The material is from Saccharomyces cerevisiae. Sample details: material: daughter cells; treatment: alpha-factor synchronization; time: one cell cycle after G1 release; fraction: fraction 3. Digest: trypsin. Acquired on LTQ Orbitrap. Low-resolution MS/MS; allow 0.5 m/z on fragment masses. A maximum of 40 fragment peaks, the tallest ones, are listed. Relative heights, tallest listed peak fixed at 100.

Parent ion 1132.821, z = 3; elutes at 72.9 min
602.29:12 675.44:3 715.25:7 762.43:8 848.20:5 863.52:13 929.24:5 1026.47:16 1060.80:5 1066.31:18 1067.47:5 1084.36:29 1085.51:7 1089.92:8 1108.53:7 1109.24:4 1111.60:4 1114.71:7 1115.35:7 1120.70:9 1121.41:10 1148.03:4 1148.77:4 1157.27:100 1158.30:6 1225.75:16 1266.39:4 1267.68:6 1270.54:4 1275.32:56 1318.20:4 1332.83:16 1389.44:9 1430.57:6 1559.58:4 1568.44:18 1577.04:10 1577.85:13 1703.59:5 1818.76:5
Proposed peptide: ESC[Carbamidomethyl]NEIDVHPPGKDDLC[Carbamidomethyl]C[Carbamidomethyl]IMYTSGSTGEPK (high, 99%)
Modified residues: carbamidomethylation on C3, carbamidomethylation on C17 and carbamidomethylation on C18; Elemental formula: C139H218N38O53S4
Peak identities: 602.29: b5-H2O; 675.44: y7; 715.25: b6-H2O; 762.43: y8; 848.20: b7; 863.52: y9; 929.24: b8-H2O; 1026.47: y10; 1060.80: y28+++; 1066.31: b9-H2O; 1084.36: b9; 1085.51: b9 iso1; 1089.92: y29+++; 1108.53: y20++; 1111.60: b19-H2O++; 1120.70: b19++; 1148.03: y21-H2O++; 1157.27: y21++ or y11; 1225.75: y22++; 1267.68: b21++; 1270.54: y12; 1275.32: y23++; 1318.20: b22++; 1332.83: y24++; 1389.44: y25++; 1430.57: y13; 1577.04: b28++; 1703.59: y15; 1818.76: y16